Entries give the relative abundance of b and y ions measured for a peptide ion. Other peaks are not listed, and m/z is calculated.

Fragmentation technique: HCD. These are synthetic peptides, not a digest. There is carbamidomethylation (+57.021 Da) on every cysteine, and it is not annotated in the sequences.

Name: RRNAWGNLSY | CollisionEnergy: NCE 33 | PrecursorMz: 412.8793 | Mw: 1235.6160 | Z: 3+
#Product m/z	intensity (%)	Annotation
428.220	100	b7(2+)
182.081	74	y1
484.762	13	b8(2+)
269.113	12	y2
528.278	9	b9(2+)
371.199	8	b6(2+)
855.433	5	b7

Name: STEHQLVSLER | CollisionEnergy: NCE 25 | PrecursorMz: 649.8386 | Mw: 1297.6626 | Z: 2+
#Product m/z	intensity (%)	Annotation
491.277	100	y8(2+)
844.489	78	y7
716.430	66	y6
504.278	48	y4
603.346	44	y5
555.799	40	y9(2+)
583.247	39	b5
455.188	33	b4
696.331	30	b6
795.400	27	b7
175.119	18	y1
981.548	18	y8
606.323	15	y10(2+)
1124.558	9	b10
1110.590	7	y9
417.246	6	y3
189.087	5	b2
304.162	5	y2
882.432	4	b8
995.516	1	b9

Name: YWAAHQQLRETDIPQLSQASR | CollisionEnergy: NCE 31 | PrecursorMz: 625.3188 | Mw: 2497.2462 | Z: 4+
#Product m/z	intensity (%)	Annotation
750.355	100	b12(2+)
806.897	54	b13(2+)
548.279	50	y5
661.363	35	y6
443.741	16	y8(2+)
461.247	15	y4
789.421	12	y7
919.453	12	b15(2+)
333.188	10	y3
350.150	6	b2
886.474	5	y8
421.187	5	b3
855.423	4	b14(2+)
175.119	3	y1
262.151	3	y2
1499.703	3	b12
274.643	3	y5(2+)
629.283	2	b5
1612.787	2	b13
500.572	2	b12(3+)
692.841	2	b11(2+)
492.224	1	b4
642.318	1	b10(2+)
757.342	1	b6
331.185	1	y6(2+)

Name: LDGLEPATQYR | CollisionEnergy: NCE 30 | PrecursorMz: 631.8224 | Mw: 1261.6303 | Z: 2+
#Product m/z	intensity (%)	Annotation
735.378	100	y6
286.140	35	b3
864.421	28	y7
229.118	13	b2
175.119	10	y1
368.193	9	y6(2+)
1034.526	9	y9
1149.553	7	y10
399.224	6	b4
567.289	5	y4
528.266	5	b5
797.404	5	b8
638.326	3	y5
338.182	3	y2
625.319	2	b6
977.505	2	y8
466.241	2	y3

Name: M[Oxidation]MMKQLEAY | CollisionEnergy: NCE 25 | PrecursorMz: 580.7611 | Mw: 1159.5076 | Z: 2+
#Product m/z	intensity (%)	Annotation
182.081	100	y1
253.118	77	y2
908.404	65	b7
1013.479	55	y8
507.243	46	y8(2+)
454.706	45	b7(2+)
490.224	31	b8(2+)
979.441	30	b8
779.361	27	b6
666.277	24	b5
882.439	23	y7
410.124	16	b3
751.398	15	y6
279.083	10	b2
390.184	10	b6(2+)
623.304	9	y5

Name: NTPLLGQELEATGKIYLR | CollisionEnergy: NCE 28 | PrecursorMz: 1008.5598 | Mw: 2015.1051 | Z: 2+
#Product m/z	intensity (%)	Annotation
901.015	100	y16(2+)
1477.801	22	y13
1050.594	11	y9
795.946	11	y14(2+)
1163.678	10	y10
921.552	9	y8
1292.721	9	y11
426.235	9	b4
451.266	8	y3
739.404	6	y13(2+)
850.515	6	y7
539.319	6	b5
216.098	6	b2
951.538	5	y17(2+)
749.467	5	y6
1590.885	4	y14
175.119	4	y1
853.441	4	b8
1420.779	4	y12
564.350	3	y4
288.203	3	y2
966.525	1	b9
313.151	1	b3
724.399	1	b7
596.340	1	b6

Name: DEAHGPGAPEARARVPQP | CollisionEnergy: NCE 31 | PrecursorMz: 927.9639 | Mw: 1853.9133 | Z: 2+
#Product m/z	intensity (%)	Annotation
870.450	100	y17(2+)
805.929	33	y16(2+)
894.527	12	y8
510.194	11	b5
708.342	11	b14(2+)
735.306	11	b8
341.182	10	y3
453.173	9	b4
770.411	9	y15(2+)
701.881	7	y14(2+)
673.370	7	y13(2+)
961.401	6	b10
667.389	4	y6

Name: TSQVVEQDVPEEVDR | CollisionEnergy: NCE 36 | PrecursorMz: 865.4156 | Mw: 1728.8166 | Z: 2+
#Product m/z	intensity (%)	Annotation
744.352	100	y6
843.421	78	y7
175.119	53	y1
317.146	50	b3
1215.549	50	y10
1314.617	44	y11
416.214	38	b4
958.448	27	y8
1086.506	24	y9
518.257	19	y4
389.214	17	y3
1413.686	12	y12
290.146	8	y2
189.087	7	b2
515.282	6	b5
647.299	4	y5
644.325	1	b6
887.411	1	b8
1541.744	1	y13

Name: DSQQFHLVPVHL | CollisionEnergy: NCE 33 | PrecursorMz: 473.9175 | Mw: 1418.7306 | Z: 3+
#Product m/z	intensity (%)	Annotation
269.161	100	y2
465.282	77	y4
132.102	46	y1
368.229	32	y3
407.750	24	y7(2+)
564.350	22	y5
203.066	22	b2
481.285	14	y8(2+)
609.343	14	y10(2+)
677.434	10	y6
545.314	8	y9(2+)
233.145	7	y4(2+)
652.859	4	y11(2+)
814.493	4	y7
478.235	3	b8(2+)
331.125	3	b3
961.562	2	y8
743.311	2	b6
372.159	2	b6(2+)
526.762	2	b9(2+)
856.395	1	b7

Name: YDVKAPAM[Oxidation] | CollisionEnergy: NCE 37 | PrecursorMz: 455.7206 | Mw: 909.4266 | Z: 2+
#Product m/z	intensity (%)	Annotation
334.143	100	y3
166.053	66	y1
405.180	30	y4
279.098	30	b2
237.090	21	y2
533.275	13	y5
577.298	10	b5
632.344	9	y6
747.371	6	y7
378.166	3	b3
745.388	2	b7
506.261	2	b4
674.351	2	b6